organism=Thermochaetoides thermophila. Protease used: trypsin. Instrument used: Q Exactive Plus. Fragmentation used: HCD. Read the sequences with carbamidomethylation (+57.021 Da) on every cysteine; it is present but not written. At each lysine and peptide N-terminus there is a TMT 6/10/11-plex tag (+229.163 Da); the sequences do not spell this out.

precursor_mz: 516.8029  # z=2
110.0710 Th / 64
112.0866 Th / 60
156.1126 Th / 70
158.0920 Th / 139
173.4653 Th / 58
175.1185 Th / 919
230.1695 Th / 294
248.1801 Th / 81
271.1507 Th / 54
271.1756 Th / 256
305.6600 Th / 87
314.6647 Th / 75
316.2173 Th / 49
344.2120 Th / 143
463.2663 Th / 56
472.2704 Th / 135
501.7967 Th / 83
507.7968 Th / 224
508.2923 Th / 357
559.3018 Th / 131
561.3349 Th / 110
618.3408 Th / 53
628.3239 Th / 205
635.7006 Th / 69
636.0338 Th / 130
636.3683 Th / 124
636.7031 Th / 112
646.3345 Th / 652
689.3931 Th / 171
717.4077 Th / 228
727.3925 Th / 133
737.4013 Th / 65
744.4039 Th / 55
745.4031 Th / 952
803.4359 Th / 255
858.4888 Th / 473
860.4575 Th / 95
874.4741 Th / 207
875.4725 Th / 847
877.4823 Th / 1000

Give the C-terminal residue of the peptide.
R (arginine).

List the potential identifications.
NQSSVLR
Conf.: confident
Not ruled out: none close

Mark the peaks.
ion	m/z
Imm-R-NH3	112.0866
y1-NH3	158.0920
y1	175.1185
cleaved tag	230.1695
y2-NH3	271.1756
a1	316.2173
b1	344.2120
b2	472.2704
prec-H2O^2+	507.7968
prec-NH3^2+	508.2923
b3	559.3018
y5	561.3349
a4	618.3408
b4-H2O	628.3239
b4	646.3345
y6	689.3931
a5	717.4077
b5-H2O	727.3925
b5	745.4031
b6	858.4888

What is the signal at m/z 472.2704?
The peak at m/z 472.2704 is assigned to b2, which represents the first 2 residues (NQ), charge 1+.

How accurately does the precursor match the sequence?
m/z (calc) = 516.8036; error = -1.4 ppm.

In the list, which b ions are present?
b1, b2, b3, b4, b5 and b6.

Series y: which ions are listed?
y1, y5 and y6.